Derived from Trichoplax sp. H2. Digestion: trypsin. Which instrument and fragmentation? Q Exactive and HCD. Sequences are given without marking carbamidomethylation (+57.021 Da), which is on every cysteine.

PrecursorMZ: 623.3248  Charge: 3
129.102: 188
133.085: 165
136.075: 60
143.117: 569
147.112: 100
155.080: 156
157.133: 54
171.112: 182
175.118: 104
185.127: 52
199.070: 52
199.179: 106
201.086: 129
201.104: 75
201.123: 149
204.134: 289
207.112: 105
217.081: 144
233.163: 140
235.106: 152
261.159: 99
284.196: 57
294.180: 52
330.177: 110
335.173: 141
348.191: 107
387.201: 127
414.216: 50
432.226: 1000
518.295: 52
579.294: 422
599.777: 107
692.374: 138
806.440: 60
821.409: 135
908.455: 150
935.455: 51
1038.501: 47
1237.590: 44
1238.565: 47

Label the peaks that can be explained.
147.112 y1
204.134 y2
335.173 y3
432.226 y4
579.294 y5
692.374 y6
821.409 y7
908.455 y8
171.112 b2
284.196 b3
518.295 b5
129.102 y1-H2O
414.216 y4-H2O
143.117 a2
157.133 int. IA-CO
185.127 int. IA
199.070 int. ES-H2O
201.086 int. AE
201.123 int. IS
207.112 int. SF-CO
217.081 int. ES
233.163 int. FI-CO
235.106 int. SF
261.159 int. FI
330.177 int. ISF-H2O
348.191 int. ISF

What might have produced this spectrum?
GIISFIAEESEIFPMGK
How sure: near certain, 99%

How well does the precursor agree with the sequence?
Expected m/z 623.3219; deviation +4.7 ppm.

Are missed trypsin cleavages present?
No, none.